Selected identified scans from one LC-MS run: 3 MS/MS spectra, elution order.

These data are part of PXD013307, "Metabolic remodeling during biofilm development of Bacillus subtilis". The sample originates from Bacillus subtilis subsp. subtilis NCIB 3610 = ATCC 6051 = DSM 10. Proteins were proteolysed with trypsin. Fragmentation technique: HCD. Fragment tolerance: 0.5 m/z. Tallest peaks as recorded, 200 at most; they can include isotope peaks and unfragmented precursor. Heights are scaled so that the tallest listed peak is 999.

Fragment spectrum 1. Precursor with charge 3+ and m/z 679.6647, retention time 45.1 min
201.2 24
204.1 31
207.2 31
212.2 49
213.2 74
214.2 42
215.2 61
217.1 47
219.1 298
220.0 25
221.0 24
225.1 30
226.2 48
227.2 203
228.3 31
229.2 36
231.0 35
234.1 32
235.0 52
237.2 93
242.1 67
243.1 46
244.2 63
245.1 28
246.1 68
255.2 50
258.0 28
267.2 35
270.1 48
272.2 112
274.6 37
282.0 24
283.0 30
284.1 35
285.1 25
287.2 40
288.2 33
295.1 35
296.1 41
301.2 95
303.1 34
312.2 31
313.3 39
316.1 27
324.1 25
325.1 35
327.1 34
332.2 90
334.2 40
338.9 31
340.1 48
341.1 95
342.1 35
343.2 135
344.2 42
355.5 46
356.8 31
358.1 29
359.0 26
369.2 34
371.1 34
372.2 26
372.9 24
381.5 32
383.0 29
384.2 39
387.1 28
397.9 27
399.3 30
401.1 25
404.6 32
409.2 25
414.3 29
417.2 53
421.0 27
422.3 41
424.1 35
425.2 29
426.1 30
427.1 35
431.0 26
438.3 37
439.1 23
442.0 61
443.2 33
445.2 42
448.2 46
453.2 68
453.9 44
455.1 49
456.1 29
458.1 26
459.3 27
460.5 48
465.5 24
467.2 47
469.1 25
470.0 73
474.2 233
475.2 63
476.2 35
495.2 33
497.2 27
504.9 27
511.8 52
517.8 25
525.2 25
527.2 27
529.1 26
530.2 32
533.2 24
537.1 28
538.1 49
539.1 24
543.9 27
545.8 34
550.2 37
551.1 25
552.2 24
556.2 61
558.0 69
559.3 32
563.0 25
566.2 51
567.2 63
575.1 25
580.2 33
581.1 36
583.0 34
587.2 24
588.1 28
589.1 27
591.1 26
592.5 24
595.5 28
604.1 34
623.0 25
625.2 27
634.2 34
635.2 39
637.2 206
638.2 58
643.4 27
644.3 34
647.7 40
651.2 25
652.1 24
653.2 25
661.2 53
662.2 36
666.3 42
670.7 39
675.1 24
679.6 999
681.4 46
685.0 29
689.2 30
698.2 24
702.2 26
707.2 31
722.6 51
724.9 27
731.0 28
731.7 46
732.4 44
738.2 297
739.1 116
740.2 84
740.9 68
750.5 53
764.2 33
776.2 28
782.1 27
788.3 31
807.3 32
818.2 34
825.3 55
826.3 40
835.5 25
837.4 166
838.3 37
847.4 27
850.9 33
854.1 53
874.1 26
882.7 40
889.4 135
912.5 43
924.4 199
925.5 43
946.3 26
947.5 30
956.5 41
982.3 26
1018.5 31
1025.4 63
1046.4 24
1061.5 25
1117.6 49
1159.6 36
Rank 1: FALPEPENNTSVTYMAPR (confidence 0.99)
Ions assigned:
y2+: 272.2
y3+: 343.2
y4+: 474.2
y5+: 637.2
y6+: 738.2
y7+: 837.4
y8+: 924.4
y9+: 1025.4
b2+: 219.1
b3+: 332.2
y4+ M+1: 475.2
y5+ M+1: 638.2
y6+ M+1: 739.1
y7+ M+1: 838.3
y8+ M+1: 925.5

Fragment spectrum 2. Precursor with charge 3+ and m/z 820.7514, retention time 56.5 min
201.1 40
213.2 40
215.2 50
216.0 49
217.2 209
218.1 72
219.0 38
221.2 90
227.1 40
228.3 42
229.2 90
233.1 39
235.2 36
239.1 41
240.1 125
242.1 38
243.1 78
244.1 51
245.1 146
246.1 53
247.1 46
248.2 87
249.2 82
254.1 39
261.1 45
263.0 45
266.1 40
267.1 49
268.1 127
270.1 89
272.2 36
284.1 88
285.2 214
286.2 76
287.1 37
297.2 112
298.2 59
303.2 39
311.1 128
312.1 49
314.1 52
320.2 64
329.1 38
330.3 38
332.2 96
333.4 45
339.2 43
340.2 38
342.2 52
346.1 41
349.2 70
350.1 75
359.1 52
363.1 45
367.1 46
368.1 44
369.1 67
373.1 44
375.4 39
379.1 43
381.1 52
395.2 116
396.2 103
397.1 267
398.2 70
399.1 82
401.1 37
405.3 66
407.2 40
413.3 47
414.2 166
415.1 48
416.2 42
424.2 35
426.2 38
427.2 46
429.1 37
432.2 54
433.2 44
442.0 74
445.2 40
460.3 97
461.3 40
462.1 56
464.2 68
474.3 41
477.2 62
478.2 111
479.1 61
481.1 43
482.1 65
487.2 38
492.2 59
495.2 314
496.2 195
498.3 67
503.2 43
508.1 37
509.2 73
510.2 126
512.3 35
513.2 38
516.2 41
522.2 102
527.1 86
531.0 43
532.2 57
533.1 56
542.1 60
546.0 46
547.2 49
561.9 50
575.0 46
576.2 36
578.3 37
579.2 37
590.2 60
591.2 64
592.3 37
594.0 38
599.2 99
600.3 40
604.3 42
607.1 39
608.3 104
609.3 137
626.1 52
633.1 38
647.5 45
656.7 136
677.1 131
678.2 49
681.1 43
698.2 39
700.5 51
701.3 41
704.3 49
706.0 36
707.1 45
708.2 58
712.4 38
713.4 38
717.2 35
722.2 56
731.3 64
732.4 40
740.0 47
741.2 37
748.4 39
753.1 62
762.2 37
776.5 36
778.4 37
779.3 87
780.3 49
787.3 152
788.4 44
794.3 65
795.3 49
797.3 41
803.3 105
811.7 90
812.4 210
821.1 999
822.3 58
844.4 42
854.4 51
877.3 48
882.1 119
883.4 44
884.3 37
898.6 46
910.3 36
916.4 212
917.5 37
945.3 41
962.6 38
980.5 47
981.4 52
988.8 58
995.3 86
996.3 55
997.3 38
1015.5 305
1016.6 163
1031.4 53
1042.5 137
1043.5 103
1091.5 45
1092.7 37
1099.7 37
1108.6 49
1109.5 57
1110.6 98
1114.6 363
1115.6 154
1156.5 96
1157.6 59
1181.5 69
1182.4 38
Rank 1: AM[+15.9949]QDAGYEIIPVNPTIDEALGVK (confidence 0.90)
Ions assigned:
y3+: 303.2
y7+: 731.3
y8+: 844.4
y10+: 1042.5
y13++: 677.1
b4+: 462.1
b6+: 590.2
b9+: 995.3
y3-H2O+: 285.2
b9+ M+1: 996.3
y10+ M+1: 1043.5

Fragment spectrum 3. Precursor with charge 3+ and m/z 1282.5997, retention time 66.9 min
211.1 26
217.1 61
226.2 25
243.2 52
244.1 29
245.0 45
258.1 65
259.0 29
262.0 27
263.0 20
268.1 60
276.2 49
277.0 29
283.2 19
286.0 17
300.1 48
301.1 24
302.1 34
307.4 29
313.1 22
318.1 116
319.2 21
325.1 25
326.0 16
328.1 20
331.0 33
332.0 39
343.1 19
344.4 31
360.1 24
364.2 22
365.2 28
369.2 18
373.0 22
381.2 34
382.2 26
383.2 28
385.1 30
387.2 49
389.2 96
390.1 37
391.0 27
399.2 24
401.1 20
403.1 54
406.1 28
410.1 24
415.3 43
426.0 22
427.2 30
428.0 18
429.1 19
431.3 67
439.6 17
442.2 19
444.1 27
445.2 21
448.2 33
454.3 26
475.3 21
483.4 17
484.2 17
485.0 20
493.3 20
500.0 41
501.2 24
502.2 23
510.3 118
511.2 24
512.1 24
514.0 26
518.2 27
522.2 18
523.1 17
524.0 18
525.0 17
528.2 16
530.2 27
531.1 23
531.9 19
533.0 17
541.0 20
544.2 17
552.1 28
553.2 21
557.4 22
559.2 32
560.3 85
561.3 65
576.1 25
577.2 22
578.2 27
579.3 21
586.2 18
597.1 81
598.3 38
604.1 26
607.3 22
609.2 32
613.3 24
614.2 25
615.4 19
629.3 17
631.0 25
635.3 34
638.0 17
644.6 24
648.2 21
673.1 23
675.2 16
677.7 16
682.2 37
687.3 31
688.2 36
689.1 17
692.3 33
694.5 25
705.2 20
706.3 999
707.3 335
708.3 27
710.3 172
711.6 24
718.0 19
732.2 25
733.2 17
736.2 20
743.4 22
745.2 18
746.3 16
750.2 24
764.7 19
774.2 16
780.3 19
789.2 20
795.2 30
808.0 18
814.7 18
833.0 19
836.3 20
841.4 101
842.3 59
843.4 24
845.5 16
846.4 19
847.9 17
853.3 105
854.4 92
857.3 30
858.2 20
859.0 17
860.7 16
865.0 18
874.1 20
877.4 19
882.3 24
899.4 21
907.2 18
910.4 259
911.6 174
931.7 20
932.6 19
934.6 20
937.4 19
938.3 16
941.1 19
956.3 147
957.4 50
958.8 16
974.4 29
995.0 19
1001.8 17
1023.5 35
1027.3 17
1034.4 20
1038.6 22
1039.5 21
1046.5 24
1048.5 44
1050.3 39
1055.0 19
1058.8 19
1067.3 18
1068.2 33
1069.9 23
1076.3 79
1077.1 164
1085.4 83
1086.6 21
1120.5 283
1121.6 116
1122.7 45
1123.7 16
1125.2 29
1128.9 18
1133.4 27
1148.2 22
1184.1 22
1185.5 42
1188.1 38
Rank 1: [-17.0265]-QRIESLMDEQSFEEFNQGMLSENPLGFPGYLEK (confidence 0.99)
Ions assigned:
y3+: 389.2
y5+: 609.2
y6+: 706.3
y8+: 910.4
y9+: 1023.5
y10+: 1120.5
b2+: 268.1
b3+: 381.2
b4+: 510.3
b5+: 597.1
b6+: 710.3
b7+: 841.4
b8+: 956.3
b9+: 1085.4
y7+ or b14++: 853.3
b4+ M+1: 511.2
b5+ M+1: 598.3
y6+ M+1: 707.3
b7+ M+1: 842.3
y8+ M+1: 911.6
b8+ M+1: 957.4
b9+ M+1: 1086.6
y10+ M+1: 1121.6